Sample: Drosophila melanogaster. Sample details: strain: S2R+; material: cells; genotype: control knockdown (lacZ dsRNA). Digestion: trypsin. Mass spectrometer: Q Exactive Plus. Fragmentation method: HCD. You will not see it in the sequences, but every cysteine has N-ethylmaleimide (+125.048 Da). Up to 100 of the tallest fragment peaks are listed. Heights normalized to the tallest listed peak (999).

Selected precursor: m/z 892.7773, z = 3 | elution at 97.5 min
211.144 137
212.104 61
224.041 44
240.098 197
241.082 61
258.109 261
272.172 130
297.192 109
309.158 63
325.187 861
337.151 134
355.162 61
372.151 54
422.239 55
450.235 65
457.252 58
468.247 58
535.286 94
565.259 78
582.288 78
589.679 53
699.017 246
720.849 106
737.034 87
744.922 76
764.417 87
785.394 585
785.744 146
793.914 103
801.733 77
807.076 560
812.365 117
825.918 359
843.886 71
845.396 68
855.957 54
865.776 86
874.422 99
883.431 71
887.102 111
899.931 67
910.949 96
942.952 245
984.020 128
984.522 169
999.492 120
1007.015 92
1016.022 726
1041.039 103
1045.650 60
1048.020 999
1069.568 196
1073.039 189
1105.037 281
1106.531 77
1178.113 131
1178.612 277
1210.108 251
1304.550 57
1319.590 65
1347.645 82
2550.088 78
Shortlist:
1. EQPLNPLSM[+15.9949]PLSM[+15.9949]HPHAVAHANPR | 99%
Chemical formula: C115H182N36O34S2
Monoisotopic mass: 2675.3061 Da
Error: +1.5 ppm
Intensity explained: 70%
Backbone bonds with an ion: 12 of 23
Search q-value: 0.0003
Order not shown by the fragments: E1-Q2, S8-M9, P10-L11, S12-H14, P15-A17, V18-H20, A21-N22, P23-R24
Assignments:
y2 272.172
y4 457.252
y7 764.417
y10 1069.568
y10(2+) 535.286
y13(2+) 720.849
y15(2+) 825.918
y17(2+) 942.952
y18(2+) 999.492
y19(2+) 1048.020
y20(2+) 1105.037
y22(2+) 1210.108
y22(3+) 807.076
b2 258.109
b3 355.162
b4 468.247
b5 582.288
y15-CH4SO(2+) 793.914
y17-CH4SO(2+) 910.949
y19-CH4SO(2+) 1016.022
y20-CH4SO(2+) 1073.039
y22-CH4SO(2+) 1178.113
b2-H2O 240.098
b2-NH3 241.082
b3-H2O 337.151
b4-H2O 450.235
b5-NH3 565.259
precursor-NH3(3+) 887.102
int PL 211.144
int NP 212.104
int PLN 325.187
int PLNP 422.239
y22-CH4SO(2+)+i 1178.612